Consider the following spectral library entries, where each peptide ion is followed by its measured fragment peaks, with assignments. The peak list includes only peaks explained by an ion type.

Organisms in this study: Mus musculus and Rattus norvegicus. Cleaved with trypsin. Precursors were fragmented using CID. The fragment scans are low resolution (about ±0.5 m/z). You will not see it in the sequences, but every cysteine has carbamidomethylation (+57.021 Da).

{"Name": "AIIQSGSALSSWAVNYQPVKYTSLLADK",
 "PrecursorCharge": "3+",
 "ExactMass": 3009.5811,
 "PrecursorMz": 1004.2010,
 "masses": [618.04, 820.68, 841.45, 870.21, 893.46, 899.26, 905.62, 928.52, 937.01, 943.07, 1042.29, 1085.79, 1142.40, 1177.91, 1221.39, 1234.83, 1235.80, 1249.94, 1284.51, 1293.45, 1339.89, 1348.20, 1349.00, 1357.51, 1362.90, 1414.15],
 "heights": [22, 74, 22, 50, 54, 191, 126, 27, 215, 182, 207, 477, 461, 253, 230, 54, 20, 551, 93, 999, 36, 25, 164, 343, 22, 101],
 "assignment": ["y11++", "y14++", "b9+", "y15++", "y8-NH3+", "y25-H2O+++", "y16++", "b10+", "y26-H2O+++ or b18++", "y26+++", "y18++ or b20-H2O++", "y19++", "y20++", "y21++", "y22++", "y11+", "y11+ iso1", "y23++", "y24-H2O++ or y24-NH3++", "y24++", "b25++", "y25-H2O++", "y25-NH3++", "y25++", "y12+", "y26++"]}
Estimated confidence: 99%

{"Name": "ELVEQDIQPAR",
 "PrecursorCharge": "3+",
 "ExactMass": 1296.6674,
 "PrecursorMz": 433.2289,
 "masses": [175.16, 292.70, 324.22, 343.21, 405.22, 454.29, 469.37, 471.27, 478.21, 478.83, 528.26, 714.32],
 "heights": [51, 32, 94, 999, 164, 71, 119, 873, 117, 91, 105, 525],
 "assignment": ["y1+", "y5++", "b3-H2O+", "y3+", "b7-H2O++ or y7-H2O++", "y4-NH3+", "b8-H2O++", "y4+ or b4+", "b8++", "y8++", "y9++", "b6+"]}
Estimated confidence: 99%

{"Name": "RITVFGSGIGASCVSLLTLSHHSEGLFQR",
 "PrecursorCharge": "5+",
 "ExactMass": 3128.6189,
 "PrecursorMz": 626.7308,
 "masses": [470.37, 706.55, 715.03, 733.98, 771.67, 790.60, 818.55],
 "heights": [38, 38, 98, 999, 83, 82, 82],
 "assignment": ["b4+", "y12++", "y19+++", "y20+++", "y21+++", "y22+++ or a8+", "b8+"]}
Estimated confidence: 99%

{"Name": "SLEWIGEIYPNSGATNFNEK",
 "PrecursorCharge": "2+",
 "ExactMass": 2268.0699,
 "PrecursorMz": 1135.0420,
 "masses": [498.31, 537.21, 611.24, 629.37, 651.32, 752.39, 797.39, 815.36, 880.46, 900.52, 910.44, 928.47, 967.52, 970.48, 1073.57, 1091.54, 1161.60, 1178.58, 1323.70, 1324.70, 1341.68, 1454.78, 1583.87, 1640.84, 1753.98],
 "heights": [33, 21, 56, 24, 27, 44, 88, 49, 43, 29, 113, 96, 49, 32, 100, 157, 69, 999, 27, 35, 706, 154, 40, 203, 31],
 "assignment": ["b4-H2O+", "y4+", "b5-H2O+", "b5+", "y5+", "y6+", "b7-H2O+", "b7+", "y8+", "a8+", "b8-H2O+", "b8+", "y9+", "y17++", "b9-H2O+", "b9+", "y11-NH3+", "y11+", "y12-H2O+", "y12-NH3+", "y12+", "y13+", "y14+", "y15+", "y16+"]}
Estimated confidence: 99%

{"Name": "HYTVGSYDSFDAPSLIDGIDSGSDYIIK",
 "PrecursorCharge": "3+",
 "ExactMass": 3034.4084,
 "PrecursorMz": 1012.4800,
 "masses": [536.35, 795.39, 812.06, 837.97, 846.84, 868.67, 877.64, 882.58, 923.52, 934.88, 940.10, 1110.66, 1112.23, 1121.31, 1157.52, 1167.65, 1168.60, 1268.50, 1272.60, 1282.61, 1283.64, 1323.56, 1332.51, 1343.55, 1388.96, 1395.82, 1445.11, 1692.99],
 "heights": [137, 357, 349, 135, 406, 254, 220, 610, 150, 156, 173, 174, 256, 549, 248, 439, 250, 134, 422, 549, 242, 155, 483, 999, 632, 248, 357, 136],
 "assignment": ["y4+", "y7+", "b15-H2O++", "y16-H2O++", "y16++", "b16-H2O++", "b16++", "y8+ or y17++", "b8+", "b17++", "y18++", "y10+", "b21-H2O++", "b21++", "b10+", "y11+", "y11+ iso1", "y24++", "b11+", "y12+", "y12+ iso1", "b25-H2O++ or b25-NH3++", "b25++", "b12+", "b26++", "y13+", "b27++", "y16+"]}
Estimated confidence: 99%

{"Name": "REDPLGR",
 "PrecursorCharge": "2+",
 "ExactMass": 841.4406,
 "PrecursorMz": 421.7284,
 "masses": [175.07, 286.09, 383.13, 384.17, 401.18, 424.24, 442.26, 611.41],
 "heights": [57, 86, 111, 171, 99, 47, 999, 39],
 "assignment": ["y1+", "b2+", "b3-H2O+", "b3-NH3+", "b3+", "y4-H2O+", "y4+", "b5+"]}
Estimated confidence: 98%